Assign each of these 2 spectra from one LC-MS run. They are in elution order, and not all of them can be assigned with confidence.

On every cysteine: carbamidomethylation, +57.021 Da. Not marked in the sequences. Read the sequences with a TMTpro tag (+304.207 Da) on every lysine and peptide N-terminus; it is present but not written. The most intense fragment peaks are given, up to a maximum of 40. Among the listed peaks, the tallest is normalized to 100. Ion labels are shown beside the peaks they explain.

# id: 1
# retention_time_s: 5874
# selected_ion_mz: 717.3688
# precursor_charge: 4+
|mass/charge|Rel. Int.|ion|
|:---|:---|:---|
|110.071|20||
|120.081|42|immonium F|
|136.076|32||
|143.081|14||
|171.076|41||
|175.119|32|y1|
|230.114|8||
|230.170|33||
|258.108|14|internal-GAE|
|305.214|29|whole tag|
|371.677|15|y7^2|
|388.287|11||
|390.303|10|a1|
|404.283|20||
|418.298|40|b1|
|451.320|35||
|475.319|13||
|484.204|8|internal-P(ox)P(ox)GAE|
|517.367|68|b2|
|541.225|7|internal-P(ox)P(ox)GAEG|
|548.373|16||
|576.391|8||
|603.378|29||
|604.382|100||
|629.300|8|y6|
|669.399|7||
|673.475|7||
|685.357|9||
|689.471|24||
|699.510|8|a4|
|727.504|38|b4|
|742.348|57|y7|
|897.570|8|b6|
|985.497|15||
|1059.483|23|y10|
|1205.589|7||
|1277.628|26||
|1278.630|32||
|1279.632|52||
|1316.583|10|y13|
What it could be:
  IVPLP(ox)GP(ox)P(ox)GAEGLP(ox)GSP(ox)GFP(ox)GPQGDR 40%
  another sequence or form 60%
Observed mass: 2865.446 Da

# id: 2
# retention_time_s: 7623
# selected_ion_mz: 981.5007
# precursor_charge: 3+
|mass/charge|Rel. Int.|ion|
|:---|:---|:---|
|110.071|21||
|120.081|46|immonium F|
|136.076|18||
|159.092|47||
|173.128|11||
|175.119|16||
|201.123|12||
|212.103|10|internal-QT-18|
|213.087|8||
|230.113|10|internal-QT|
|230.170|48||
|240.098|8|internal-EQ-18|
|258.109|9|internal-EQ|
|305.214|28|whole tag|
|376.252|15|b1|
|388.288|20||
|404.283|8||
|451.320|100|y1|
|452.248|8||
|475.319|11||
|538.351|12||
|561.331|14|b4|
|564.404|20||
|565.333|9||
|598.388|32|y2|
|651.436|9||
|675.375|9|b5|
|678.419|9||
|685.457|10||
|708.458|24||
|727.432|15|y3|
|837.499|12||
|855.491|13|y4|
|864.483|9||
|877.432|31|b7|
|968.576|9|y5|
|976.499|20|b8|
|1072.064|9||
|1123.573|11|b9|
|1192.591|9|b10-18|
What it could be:
  AGGANSN(deam)VFSMFEQTQIQEFK 95%
Theoretical neutral mass: 2941.4777 Da; Precursor error: +0.9 ppm; Backbone bonds with an ion: 11 of 20; Observed mass: 2941.480 Da

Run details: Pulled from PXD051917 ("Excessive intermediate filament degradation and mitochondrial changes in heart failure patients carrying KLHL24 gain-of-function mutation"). Origin (species): Homo sapiens. The digestion used trypsin. Instrument: Orbitrap Exploris 480; fragmentation: HCD.